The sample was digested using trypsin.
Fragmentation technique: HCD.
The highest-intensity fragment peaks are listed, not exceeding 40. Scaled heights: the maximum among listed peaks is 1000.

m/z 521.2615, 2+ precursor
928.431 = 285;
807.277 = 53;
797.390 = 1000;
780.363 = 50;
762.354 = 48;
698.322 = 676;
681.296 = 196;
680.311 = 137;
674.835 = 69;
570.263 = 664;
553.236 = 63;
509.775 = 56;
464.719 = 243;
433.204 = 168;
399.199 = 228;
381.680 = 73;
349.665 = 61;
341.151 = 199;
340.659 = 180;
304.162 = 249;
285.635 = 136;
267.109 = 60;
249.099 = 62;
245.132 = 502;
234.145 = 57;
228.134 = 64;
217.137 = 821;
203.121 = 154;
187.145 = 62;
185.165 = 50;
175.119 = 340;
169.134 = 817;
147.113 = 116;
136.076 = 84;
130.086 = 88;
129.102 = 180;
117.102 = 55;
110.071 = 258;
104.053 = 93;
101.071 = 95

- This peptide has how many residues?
  The peptide is 8 residues long.

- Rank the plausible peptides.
  LMVQHEER (confident, 99%)

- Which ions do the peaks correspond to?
  101.071 immonium Q, 104.053 immonium M, 110.071 immonium H, 175.119 y1, 217.137 a2, 228.134 int VQ, 245.132 b2, 249.099 int HE-H2O, 267.109 int HE, 285.635 y4++, 304.162 y2, 340.659 y5-H2O++, 341.151 y5-NH3++, 349.665 y5++, 399.199 y6++, 433.204 y3, 464.719 y7++, 553.236 y4-NH3, 570.263 y4, 680.311 y5-H2O, 681.296 y5-NH3, 698.322 y5, 780.363 y6-NH3, 797.390 y6, 928.431 y7

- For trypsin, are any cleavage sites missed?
  None present.

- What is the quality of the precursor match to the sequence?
  Error +1.1 ppm vs. calculated m/z 521.2609.